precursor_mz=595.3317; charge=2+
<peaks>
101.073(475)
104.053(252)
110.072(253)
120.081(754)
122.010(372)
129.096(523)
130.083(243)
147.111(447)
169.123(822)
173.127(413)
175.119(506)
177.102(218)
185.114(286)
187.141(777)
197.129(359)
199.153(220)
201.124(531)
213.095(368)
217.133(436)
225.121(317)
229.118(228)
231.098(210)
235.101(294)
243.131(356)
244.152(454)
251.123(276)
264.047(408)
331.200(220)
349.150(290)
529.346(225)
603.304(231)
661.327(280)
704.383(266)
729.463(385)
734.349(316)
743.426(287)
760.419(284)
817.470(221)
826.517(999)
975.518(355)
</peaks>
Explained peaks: 147.11 y1 +K, 704.38 y6, 817.47 y7 +L, 217.13 a2, 104.05 imm(M)
Likeliest peptide: LMQLLLESDK
How sure: 90%
Not ruled out: none
Mods: none
Chemical formula: C52H92N12O17S
Bond coverage: 3 of 9
Taxon: Gallus gallus
Precursor neutral mass: 1188.649 Da
Order not shown by the fragments: L1-Q3, L5-D9

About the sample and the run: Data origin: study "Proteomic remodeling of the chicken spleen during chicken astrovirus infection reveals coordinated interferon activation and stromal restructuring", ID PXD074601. The sample originates from Gallus gallus. The sample: strain: specific-pathogen-free White Leghorn; material: spleen; time: 4 days post-infection. Cleaved with trypsin. Analysis was carried out on Q Exactive.